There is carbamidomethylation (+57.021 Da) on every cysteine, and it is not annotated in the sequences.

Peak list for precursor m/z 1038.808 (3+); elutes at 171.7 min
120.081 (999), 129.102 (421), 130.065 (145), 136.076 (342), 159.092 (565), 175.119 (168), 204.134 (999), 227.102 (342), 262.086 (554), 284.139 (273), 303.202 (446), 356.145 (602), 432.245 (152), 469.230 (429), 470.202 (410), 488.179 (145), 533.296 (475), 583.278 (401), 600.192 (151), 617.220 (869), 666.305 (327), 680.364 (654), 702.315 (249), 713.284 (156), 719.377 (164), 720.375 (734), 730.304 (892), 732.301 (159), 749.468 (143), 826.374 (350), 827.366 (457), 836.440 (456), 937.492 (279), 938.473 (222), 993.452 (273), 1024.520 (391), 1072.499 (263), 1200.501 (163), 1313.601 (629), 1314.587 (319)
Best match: M[+15.9949]NPEEIPWGEIGADFVCESTGVFTEVGK
Posterior probability: 99%
PTMs: oxidation on M1; Elemental formula: C137H204N32O47S2; Bond coverage: 14 of 27; From protein: Glyceraldehyde-3-phosphate dehydrogenase (D9Q98_008926, A0A9D4YTN3); Measured neutral mass: 3113.402 Da; Stretches of unproven order: M1-N2, P3-E4, W8-V16, C17-E18, G21-V22, G27-K28
Peak annotations:
imm F: 120.08
y1-H2O: 129.10
imm W: 159.09
y2: 204.13
int(PE): 227.10
b2: 262.09
int(PW): 284.14
y3: 303.20
int(PEE): 356.15
y4: 432.25
int(PEEI): 469.23
int(PWGE): 470.20
b4: 488.18
y5: 533.30
b5-NH3: 600.19
b5: 617.22
b6-CH4SO: 666.31
y6: 680.36
a6: 702.32
b6-NH3: 713.28
b6: 730.30
b7: 827.37
y8: 836.44
y9: 937.49
y10: 1024.52
y12: 1313.60

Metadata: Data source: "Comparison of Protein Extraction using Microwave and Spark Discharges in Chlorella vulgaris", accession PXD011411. Sampled organism(s): Chlorella vulgaris. Digestion of the proteins employed trypsin. Instrument and fragmentation method: Q Exactive, HCD.